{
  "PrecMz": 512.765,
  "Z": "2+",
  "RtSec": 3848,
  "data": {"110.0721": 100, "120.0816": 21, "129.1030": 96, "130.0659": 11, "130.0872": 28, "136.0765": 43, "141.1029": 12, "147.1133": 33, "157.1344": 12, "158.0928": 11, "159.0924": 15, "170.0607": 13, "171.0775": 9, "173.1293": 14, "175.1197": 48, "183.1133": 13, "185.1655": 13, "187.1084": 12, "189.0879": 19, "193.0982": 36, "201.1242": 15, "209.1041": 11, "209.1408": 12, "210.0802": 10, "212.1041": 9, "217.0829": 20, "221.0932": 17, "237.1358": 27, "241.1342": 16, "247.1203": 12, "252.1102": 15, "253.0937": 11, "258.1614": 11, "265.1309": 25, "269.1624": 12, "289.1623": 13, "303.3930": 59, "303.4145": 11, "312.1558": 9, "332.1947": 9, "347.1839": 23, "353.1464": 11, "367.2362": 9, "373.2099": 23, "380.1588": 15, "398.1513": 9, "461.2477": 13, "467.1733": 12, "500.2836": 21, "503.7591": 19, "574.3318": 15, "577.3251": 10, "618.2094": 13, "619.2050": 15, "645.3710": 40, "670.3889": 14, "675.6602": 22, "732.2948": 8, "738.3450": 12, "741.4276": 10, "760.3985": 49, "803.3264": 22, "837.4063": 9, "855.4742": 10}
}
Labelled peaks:
m/z 175.1197: y1
m/z 461.2477: y4
m/z 574.3318: y5
m/z 645.3710: y6
m/z 760.3985: y7
m/z 265.1309: b2
m/z 380.1588: b3
m/z 158.0928: y1-NH3
m/z 247.1203: b2-H2O
m/z 237.1358: a2
m/z 503.7591: precursor-H2O²⁺
m/z 110.0721: Imm-H
Match: (+27.99)-VHDALNATR
Confidence: 90%
Mods: formylation on the N-terminus
Calculated mass: 1023.5098 Da
Neutral mass: 1023.515 Da
Stretches of unproven order: V1-H2, N6-T8

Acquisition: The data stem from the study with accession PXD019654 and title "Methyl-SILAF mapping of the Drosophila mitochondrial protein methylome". The sample originates from Drosophila melanogaster. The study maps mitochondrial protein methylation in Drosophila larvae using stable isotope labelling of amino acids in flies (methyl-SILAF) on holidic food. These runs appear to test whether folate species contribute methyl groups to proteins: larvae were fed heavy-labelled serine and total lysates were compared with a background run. Digestion of the proteins employed trypsin. Fragmentation by HCD.